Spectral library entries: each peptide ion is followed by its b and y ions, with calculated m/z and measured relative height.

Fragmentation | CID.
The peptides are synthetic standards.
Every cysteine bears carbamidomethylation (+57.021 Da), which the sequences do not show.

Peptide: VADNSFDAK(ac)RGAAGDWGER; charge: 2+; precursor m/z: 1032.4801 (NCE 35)
1. mz 361.18 intens 1 y_3
2. mz 547.26 intens 91 y_4
3. mz 634.28 intens 2 b_6
4. mz 637.81 intens 1 b_12++
5. mz 658.33 intens 32 y_12++
6. mz 662.29 intens 1 y_5
7. mz 701.84 intens 2 b_14++
8. mz 715.84 intens 1 y_13++
9. mz 719.31 intens 3 y_6
10. mz 749.31 intens 3 b_7
11. mz 789.38 intens 2 y_14++
12. mz 790.35 intens 5 y_7
13. mz 832.89 intens 3 y_15++
14. mz 861.38 intens 4 y_8
15. mz 880.90 intens 11 b_17++
16. mz 889.91 intens 100 y_16++
17. mz 918.41 intens 14 y_9
18. mz 945.42 intens 1 b_18++
19. mz 947.43 intens 12 y_17++
20. mz 982.95 intens 1 y_18++
21. mz 990.45 intens 1 b_9
22. mz 1146.55 intens 5 b_10
23. mz 1203.58 intens 2 b_11
24. mz 1274.61 intens 4 b_12
25. mz 1315.65 intens 6 y_12
26. mz 1345.65 intens 3 b_13
27. mz 1402.67 intens 1 b_14
28. mz 1430.68 intens 1 y_13
29. mz 1517.70 intens 71 b_15
30. mz 1703.78 intens 1 b_16
31. mz 1889.84 intens 4 b_18

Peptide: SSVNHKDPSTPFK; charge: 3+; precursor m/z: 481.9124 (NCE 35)
1. mz 147.11 intens 4 y_1
2. mz 175.07 intens 6 b_2
3. mz 294.18 intens 1 y_2
4. mz 327.17 intens 2 b_6++
5. mz 338.69 intens 24 y_6++
6. mz 384.69 intens 100 b_7++
7. mz 388.18 intens 2 b_4
8. mz 391.23 intens 9 y_3
9. mz 396.20 intens 4 y_7++
10. mz 433.21 intens 4 b_8++
11. mz 460.25 intens 18 y_8++
12. mz 492.28 intens 4 y_4
13. mz 525.24 intens 3 b_5
14. mz 527.25 intens 4 b_10++
15. mz 528.78 intens 9 y_9++
16. mz 575.78 intens 2 b_11++
17. mz 579.31 intens 5 y_5
18. mz 585.80 intens 11 y_10++
19. mz 635.33 intens 36 y_11++
20. mz 649.31 intens 13 b_12++
21. mz 653.34 intens 4 b_6
22. mz 676.37 intens 65 y_6
23. mz 678.85 intens 10 y_12++
24. mz 768.36 intens 10 b_7
25. mz 791.39 intens 5 y_7
26. mz 919.49 intens 1 y_8

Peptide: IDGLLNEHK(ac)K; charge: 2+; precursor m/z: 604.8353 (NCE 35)
1. mz 229.12 intens 5 b_2
2. mz 286.14 intens 14 b_3
3. mz 317.22 intens 8 y_2
4. mz 399.22 intens 9 b_4
5. mz 405.73 intens 4 y_6++
6. mz 454.28 intens 10 y_3
7. mz 462.27 intens 2 y_7++
8. mz 490.78 intens 100 y_8++
9. mz 512.31 intens 3 b_5
10. mz 548.29 intens 23 y_9++
11. mz 583.32 intens 7 y_4
12. mz 697.36 intens 31 y_5
13. mz 755.39 intens 2 b_7
14. mz 810.45 intens 32 y_6
15. mz 892.45 intens 7 b_8
16. mz 923.53 intens 2 y_7
17. mz 980.55 intens 9 y_8
18. mz 1062.56 intens 8 b_9
19. mz 1095.58 intens 2 y_9

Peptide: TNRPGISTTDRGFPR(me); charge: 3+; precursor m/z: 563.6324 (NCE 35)
1. mz 189.13 intens 2 y_1
2. mz 216.10 intens 2 b_2
3. mz 286.19 intens 3 y_2
4. mz 320.18 intens 1 b_6++
5. mz 323.69 intens 48 y_5++
6. mz 363.70 intens 1 b_7++
7. mz 372.20 intens 15 b_3
8. mz 381.21 intens 4 y_6++
9. mz 414.22 intens 2 b_8++
10. mz 431.73 intens 2 y_7++
11. mz 433.26 intens 3 y_3
12. mz 464.75 intens 1 b_9++
13. mz 469.25 intens 2 b_4
14. mz 482.25 intens 2 y_8++
15. mz 490.28 intens 10 y_4
16. mz 526.27 intens 12 b_5
17. mz 582.31 intens 2 y_10++
18. mz 600.31 intens 4 b_11++
19. mz 610.82 intens 7 y_11++
20. mz 628.82 intens 5 b_12++
21. mz 639.36 intens 6 b_6
22. mz 646.38 intens 3 y_5
23. mz 659.35 intens 100 y_12++
24. mz 702.35 intens 8 b_13++
25. mz 726.39 intens 3 b_7
26. mz 737.40 intens 2 y_13++
27. mz 750.88 intens 4 b_14++
28. mz 827.44 intens 2 b_8
29. mz 928.48 intens 1 b_9
30. mz 1043.51 intens 16 b_10

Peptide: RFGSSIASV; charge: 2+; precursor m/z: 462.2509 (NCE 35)
1. mz 205.12 intens 48 y_2
2. mz 276.16 intens 16 y_3
3. mz 304.18 intens 2 b_2
4. mz 324.68 intens 1 b_6++
5. mz 360.20 intens 13 b_7++
6. mz 361.20 intens 4 b_3
7. mz 389.24 intens 6 y_4
8. mz 403.71 intens 100 b_8++
9. mz 448.23 intens 5 b_4
10. mz 476.27 intens 1 y_5
11. mz 535.26 intens 4 b_5
12. mz 563.30 intens 2 y_6
13. mz 648.35 intens 43 b_6
14. mz 719.38 intens 96 b_7
15. mz 806.42 intens 58 b_8

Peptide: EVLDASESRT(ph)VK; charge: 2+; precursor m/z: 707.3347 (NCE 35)
1. mz 229.12 intens 20 b_2
2. mz 246.18 intens 24 y_2
3. mz 342.20 intens 3 b_3
4. mz 400.19 intens 3 y_6++
5. mz 427.20 intens 7 y_3
6. mz 457.23 intens 21 b_4
7. mz 479.22 intens 65 y_8++
8. mz 494.24 intens 1 b_9++
9. mz 528.27 intens 11 b_5
10. mz 536.74 intens 38 y_9++
11. mz 583.30 intens 11 y_4
12. mz 584.75 intens 6 b_10++
13. mz 593.28 intens 100 y_10++
14. mz 615.30 intens 14 b_6
15. mz 634.28 intens 8 b_11++
16. mz 642.81 intens 33 y_11++
17. mz 670.33 intens 41 y_5
18. mz 744.34 intens 6 b_7
19. mz 799.37 intens 18 y_6
20. mz 831.37 intens 3 b_8
21. mz 886.40 intens 38 y_7
22. mz 957.44 intens 43 y_8
23. mz 987.47 intens 16 b_9
24. mz 1072.47 intens 16 y_9
25. mz 1168.49 intens 15 b_10
26. mz 1185.55 intens 6 y_10
27. mz 1267.56 intens 13 b_11